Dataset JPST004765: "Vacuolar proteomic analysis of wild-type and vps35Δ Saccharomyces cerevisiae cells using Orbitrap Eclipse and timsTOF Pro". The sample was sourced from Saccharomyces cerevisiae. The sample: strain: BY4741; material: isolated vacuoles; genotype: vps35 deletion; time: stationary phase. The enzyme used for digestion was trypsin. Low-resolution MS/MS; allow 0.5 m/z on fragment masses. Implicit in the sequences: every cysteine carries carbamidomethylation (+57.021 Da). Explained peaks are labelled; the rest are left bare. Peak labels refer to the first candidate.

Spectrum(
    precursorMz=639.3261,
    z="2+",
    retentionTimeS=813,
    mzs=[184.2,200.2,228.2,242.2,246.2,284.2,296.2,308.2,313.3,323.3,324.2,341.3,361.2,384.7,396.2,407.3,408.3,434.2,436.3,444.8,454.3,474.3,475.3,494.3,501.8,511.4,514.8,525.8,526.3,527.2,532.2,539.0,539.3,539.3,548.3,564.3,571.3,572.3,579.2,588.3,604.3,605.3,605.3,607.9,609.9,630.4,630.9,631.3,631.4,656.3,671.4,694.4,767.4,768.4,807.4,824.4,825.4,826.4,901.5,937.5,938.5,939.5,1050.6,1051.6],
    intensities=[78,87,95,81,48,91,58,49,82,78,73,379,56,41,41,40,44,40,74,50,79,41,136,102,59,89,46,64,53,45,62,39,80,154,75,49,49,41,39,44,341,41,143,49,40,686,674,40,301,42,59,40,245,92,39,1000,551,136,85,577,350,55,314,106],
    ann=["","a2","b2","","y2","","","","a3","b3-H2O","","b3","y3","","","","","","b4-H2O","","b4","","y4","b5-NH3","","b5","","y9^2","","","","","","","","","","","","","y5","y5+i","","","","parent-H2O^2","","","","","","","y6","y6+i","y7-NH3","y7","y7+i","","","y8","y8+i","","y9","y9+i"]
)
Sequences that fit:
#1 QVILGYENDAR [confident, 99%]
Modifications: none; Precursor error: -2.8 ppm; Intensity explained: 64%; Bonds covered: 8 of 10; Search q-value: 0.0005; Protein: Phosphatidylinositol transfer protein PDR16 (PDR16, P53860); Location: 145-155; Protein's organism: Saccharomyces cerevisiae; Measured neutral mass: 1276.638 Da; Order taken from the database: Q1-V2, A10-R11